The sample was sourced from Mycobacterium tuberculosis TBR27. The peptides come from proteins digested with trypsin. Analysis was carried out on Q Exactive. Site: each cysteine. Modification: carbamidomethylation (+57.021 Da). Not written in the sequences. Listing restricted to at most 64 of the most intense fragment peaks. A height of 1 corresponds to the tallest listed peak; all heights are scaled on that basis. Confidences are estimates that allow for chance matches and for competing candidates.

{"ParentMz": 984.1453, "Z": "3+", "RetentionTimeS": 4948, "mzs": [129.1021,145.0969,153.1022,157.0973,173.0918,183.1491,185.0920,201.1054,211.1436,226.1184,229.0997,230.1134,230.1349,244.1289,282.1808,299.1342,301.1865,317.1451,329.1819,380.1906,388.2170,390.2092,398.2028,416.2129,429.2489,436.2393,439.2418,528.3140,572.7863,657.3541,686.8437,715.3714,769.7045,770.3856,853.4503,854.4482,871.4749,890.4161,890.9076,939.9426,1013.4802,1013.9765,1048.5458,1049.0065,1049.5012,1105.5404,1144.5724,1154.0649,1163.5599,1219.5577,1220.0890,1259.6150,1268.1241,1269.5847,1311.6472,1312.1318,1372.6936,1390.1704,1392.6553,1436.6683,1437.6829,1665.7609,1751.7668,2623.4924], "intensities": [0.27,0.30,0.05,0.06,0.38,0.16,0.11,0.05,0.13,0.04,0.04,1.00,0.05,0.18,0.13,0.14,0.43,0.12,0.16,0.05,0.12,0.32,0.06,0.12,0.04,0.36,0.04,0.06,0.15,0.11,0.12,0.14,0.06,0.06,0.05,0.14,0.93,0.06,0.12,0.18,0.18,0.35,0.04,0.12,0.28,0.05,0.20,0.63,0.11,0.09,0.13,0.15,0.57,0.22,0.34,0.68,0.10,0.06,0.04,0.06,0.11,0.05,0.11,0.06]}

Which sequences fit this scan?
#1 TAGVSPMPLAFVEYDLDTGDPLRDASGR | very strong

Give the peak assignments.
390.2092 → y4
871.4749 → y8
436.2393 → y8(2+)
1144.5724 → y11
572.7863 → y11(2+)
1259.6150 → y12
1372.6936 → y13
686.8437 → y13(2+)
890.4161 → y16(2+)
939.9426 → y17(2+)
1013.4802 → y18(2+)
1049.0065 → y19(2+)
1105.5404 → y20(2+)
1154.0649 → y21(2+)
1268.1241 → y23(2+)
1311.6472 → y24(2+)
173.0918 → b2
230.1134 → b3
329.1819 → b4
416.2129 → b5
854.4482 → b9
853.4503 → y8-H2O
398.2028 → b5-H2O
145.0969 → a2
301.1865 → a4
388.2170 → a5
129.1021 → GV-CO internal
157.0973 → GV internal
183.1491 → PL-CO internal
185.0920 → SP internal
201.1054 → PM-CO internal
211.1436 → PL internal
226.1184 → GVS-H2O internal
229.0997 → PM internal
244.1289 → GVS internal
282.1808 → PLA internal
429.2489 → PLAF internal
439.2418 → PMPL internal
528.3140 → PLAFV internal
657.3541 → PLAFVE internal
890.9076 → y16(2+) iso1
1013.9765 → y18(2+) iso1
1049.5012 → y19(2+) iso1
1312.1318 → y24(2+) iso1

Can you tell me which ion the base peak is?
m/z 230.1134 = b3; the first 3 residues (TAG), charge 1+.

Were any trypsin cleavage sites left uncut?
It contains 1, located after R23.

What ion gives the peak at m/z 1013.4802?
What appears at m/z 1013.4802 is y18(2+), namely the last 18 residues (FVEYDLDTGDPLRDASGR), charge 2+.